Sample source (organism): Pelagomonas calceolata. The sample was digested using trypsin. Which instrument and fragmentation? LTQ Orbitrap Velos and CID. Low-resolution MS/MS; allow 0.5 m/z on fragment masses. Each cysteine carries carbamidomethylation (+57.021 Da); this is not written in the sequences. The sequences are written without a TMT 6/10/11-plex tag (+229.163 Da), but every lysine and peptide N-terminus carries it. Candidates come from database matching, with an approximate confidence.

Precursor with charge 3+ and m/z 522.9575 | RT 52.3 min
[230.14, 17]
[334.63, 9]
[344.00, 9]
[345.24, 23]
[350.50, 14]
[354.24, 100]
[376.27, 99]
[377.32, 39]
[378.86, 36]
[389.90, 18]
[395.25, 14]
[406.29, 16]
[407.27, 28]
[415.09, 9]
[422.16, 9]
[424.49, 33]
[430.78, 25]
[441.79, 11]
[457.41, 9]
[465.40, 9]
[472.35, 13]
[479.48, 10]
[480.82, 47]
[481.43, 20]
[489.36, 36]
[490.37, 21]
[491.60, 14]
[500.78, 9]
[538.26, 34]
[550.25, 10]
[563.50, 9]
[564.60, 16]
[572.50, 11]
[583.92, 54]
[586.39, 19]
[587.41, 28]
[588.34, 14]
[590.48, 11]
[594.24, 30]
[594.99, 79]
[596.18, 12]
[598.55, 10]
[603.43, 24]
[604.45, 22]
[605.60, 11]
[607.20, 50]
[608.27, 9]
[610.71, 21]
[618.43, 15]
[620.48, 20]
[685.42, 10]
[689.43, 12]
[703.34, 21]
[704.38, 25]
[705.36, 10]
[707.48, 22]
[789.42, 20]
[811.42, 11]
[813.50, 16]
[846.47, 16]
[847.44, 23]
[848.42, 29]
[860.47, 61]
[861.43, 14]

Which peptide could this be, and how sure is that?
FDAPEAPSFK
Est. probability: 0.99

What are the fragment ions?
354.24	y4++
376.27	y1+
860.47	b6+
538.26	y8++
430.78	b6++
707.48	y4+
789.42	b5+
389.90	y5++
861.43	b6+ 13C
395.25	b5++
689.43	y4-H2O+
479.48	b7++

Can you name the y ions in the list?
y1, y4, y5 and y8.